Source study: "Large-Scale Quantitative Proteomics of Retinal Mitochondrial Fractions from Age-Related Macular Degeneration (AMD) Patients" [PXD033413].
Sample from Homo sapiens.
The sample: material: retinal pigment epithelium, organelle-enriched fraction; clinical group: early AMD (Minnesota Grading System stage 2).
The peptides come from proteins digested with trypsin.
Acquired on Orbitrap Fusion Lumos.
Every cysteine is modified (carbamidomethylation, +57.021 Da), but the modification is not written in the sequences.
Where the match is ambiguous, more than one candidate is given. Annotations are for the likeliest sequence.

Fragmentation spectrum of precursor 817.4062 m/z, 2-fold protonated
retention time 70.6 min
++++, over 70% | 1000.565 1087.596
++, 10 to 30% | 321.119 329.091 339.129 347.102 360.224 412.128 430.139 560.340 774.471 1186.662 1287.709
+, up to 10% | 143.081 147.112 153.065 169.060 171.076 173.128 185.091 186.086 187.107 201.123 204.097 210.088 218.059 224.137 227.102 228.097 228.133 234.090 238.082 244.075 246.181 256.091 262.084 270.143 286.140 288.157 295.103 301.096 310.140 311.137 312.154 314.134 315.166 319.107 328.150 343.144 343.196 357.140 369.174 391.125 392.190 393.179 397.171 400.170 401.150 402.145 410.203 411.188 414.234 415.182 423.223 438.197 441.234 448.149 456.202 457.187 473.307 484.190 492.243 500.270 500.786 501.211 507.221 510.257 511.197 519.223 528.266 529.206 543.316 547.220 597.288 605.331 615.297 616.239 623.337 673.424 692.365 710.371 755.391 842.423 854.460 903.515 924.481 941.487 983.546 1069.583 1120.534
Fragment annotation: [(147.112, "y1 +K"), (246.181, "y2 +V"), (360.224, "y3 +N"), (473.307, "y4 +L"), (560.340, "y5 +S"), (673.424, "y6 +I"), (774.471, "y7 +T"), (903.515, "y8 +E"), (1000.565, "y9 +P"), (500.786, "y9²⁺"), (1087.596, "y10 +S"), (1186.662, "y11 +V"), (1287.709, "y12 +T"), (347.102, "b3 +EGC"), (448.149, "b4 +T"), (547.220, "b5 +V"), (343.196, "y3-NH3"), (543.316, "y5-NH3"), (983.546, "y9-NH3"), (1069.583, "y10-H2O"), (169.060, "b2-H2O"), (329.091, "b3-H2O"), (430.139, "b4-H2O"), (529.206, "b5-H2O"), (616.239, "b6-H2O"), (319.107, "a3"), (519.223, "a5"), (173.128, "int TV-CO"), (185.091, "int SP"), (187.107, "int VS"), (201.123, "int TV"), (218.059, "int GC"), (227.102, "int PE"), (228.133, "int LN"), (234.090, "int CT-CO"), (244.075, "int CT-H2O"), (262.084, "int CT"), (270.143, "int TVS-H2O"), (288.157, "int TVS"), (310.140, "int PET-H2O"), (314.134, "int SPE"), (315.166, "int SLN"), (328.150, "int PET"), (414.234, "int SLNV"), (415.182, "int SPET"), (441.234, "int PETI"), (528.266, "int PETIS")]
Top hit: EGCTVSPETISLNVK (prob. 99%)
Modified residues: only the fixed ones; Molecular formula: C68H116N18O26S; Monoisotopic mass: 1632.8029 Da; Error: -3.1 ppm; Bonds covered: 12 of 14; Protein match: Dynamin-like GTPase OPA1, mitochondrial (OPA1, O60313); Neutral mass: 1632.798 Da; Order not fixed by the main ion series: E1-C3